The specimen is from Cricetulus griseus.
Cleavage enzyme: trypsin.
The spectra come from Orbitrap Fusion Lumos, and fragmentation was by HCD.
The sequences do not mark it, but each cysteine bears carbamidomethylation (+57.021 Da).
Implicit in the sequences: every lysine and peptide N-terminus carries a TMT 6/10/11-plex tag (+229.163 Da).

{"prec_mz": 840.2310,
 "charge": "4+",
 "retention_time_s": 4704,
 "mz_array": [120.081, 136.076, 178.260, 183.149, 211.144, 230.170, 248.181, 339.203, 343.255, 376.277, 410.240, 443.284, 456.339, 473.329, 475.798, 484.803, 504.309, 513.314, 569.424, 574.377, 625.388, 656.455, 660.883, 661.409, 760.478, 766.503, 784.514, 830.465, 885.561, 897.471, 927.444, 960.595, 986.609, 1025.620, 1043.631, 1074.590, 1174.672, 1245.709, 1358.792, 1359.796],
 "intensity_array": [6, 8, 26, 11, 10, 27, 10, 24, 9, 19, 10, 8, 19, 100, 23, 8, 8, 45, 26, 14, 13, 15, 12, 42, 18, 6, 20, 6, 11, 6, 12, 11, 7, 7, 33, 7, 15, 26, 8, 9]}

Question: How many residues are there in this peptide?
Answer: Its length is 28 residues.

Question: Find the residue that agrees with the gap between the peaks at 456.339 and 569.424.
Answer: The spacing comes out at 113.085. That corresponds to leucine or isoleucine (L/I), residue mass 113.084.

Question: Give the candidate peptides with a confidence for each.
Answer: ILLSQTTGMAIPLQASSLDDISLVSTPK
ID confidence: 99%

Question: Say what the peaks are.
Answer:
| m/z | ion |
|---|---|
| 376.28 | y1 +K |
| 473.33 | y2 +P |
| 574.38 | y3 +T |
| 661.41 | y4 +S |
| 760.48 | y5 +V |
| 960.60 | y7 +SL |
| 343.26 | b1 +I |
| 456.34 | b2 +L |
| 569.42 | b3 +L |
| 656.46 | b4 +S |
| 784.51 | b5 +Q |
| 885.56 | b6 +T |
| 986.61 | b7 +T |
| 1043.63 | b8 +G |
| 1174.67 | b9 +M |
| 1245.71 | b10 +A |
| 1358.79 | b11 +I |
| 766.50 | b5-H2O |
| 1025.62 | b8-H2O |
| 183.15 | internal IP-CO |
| 211.14 | internal IP |
| 339.20 | internal PLQ |
| 410.24 | internal PLQA |
| 230.17 | intact tag |
| 1359.80 | b11 M+1 |

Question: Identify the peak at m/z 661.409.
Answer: The m/z 661.409 peak is y4, meaning the last 4 residues (STPK), charge 1+.

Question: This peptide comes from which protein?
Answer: Nucleoprotein TPR (Tpr, A0A8C2MUJ2), residues 686 to 713 (shared; other genes: 1).

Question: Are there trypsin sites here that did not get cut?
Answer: Count: 0.

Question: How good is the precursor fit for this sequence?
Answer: The calculated value is m/z 840.2293, and the resulting error is +2.0 ppm.